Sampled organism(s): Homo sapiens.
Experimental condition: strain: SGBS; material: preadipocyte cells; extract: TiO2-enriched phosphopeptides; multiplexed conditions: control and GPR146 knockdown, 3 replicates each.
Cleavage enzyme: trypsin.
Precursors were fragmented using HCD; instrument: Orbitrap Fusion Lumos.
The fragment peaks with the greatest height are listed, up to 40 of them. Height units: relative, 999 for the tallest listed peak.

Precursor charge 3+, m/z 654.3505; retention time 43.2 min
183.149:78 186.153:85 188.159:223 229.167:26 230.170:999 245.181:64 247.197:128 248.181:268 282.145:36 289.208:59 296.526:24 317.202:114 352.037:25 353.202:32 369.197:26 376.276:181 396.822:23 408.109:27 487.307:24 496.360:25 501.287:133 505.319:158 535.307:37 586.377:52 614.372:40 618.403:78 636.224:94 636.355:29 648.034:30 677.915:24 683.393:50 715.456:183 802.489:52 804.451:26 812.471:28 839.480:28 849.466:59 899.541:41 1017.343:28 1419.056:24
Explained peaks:
| m/z | ion |
|---|---|
| 230.170 | cleaved tag |
| 715.456 | y4 |
| 376.276 | y1 |
| 505.319 | y2 |
| 501.287 | b3 |
| 317.202 | b1 |
| 618.403 | y3 |
| 289.208 | a1 |
| 586.377 | a4 |
| 802.489 | y5 |
| 683.393 | b5-H3PO4 |
| 899.541 | y6 |
| 614.372 | b4 |
| 282.145 | internal-PSP |
| 487.307 | y2-H2O |
Plausible peptides: {"[TMT6plex]-SPSLS[Phospho]PSPPSPLEK[TMT6plex]": "65%", "[TMT6plex]-SPSLSPS[Phospho]PPSPLEK[TMT6plex]": "35%"}
Too few site-determining ions to place the modification firmly.
From protein: Microtubule-associated protein 1B (MAP1B, P46821); Protein positions: 1256-1269; Organism: Homo sapiens